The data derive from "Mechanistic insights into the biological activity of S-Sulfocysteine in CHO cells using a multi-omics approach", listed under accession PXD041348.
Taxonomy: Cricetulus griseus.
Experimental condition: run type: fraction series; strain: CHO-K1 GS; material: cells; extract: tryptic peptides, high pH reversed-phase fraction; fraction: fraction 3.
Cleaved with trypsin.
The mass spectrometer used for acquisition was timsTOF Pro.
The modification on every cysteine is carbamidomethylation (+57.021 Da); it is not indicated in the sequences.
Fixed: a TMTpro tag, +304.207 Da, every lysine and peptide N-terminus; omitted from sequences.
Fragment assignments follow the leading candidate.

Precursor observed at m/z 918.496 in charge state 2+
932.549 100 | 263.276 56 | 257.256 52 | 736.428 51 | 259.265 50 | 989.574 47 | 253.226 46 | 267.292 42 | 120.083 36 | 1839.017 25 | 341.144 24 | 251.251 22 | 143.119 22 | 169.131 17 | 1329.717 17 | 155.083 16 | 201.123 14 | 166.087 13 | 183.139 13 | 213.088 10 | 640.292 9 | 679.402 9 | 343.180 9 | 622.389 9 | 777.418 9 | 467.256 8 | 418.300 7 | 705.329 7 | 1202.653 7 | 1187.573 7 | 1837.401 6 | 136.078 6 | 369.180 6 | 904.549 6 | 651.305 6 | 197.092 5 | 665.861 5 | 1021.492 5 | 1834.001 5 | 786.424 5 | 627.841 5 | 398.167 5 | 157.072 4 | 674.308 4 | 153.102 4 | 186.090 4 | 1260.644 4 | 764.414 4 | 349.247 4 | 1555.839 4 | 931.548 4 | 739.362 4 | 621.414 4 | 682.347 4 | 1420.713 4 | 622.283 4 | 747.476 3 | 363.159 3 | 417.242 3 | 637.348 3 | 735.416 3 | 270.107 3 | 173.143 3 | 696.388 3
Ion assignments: [(120.083, "Imm-F"), (166.087, "y1"), (270.107, "int. GPD"), (341.144, "int. GPDA"), (369.180, "int. VGPD"), (418.300, "b1"), (622.389, "b3"), (679.402, "b4"), (736.428, "b5"), (932.549, "b7"), (989.574, "b8"), (1329.717, "b12")]
Peptide call: LGFGGPVGPDAGLEVF
Est. probability: 99%
Mods: only the fixed ones | Theoretical neutral mass: 1834.9790 Da | Share of listed intensity explained: 36% | Neutral mass: 1834.977 Da | Order not shown by the fragments: G2-F3, P6-V7, P9-G12, L13-V15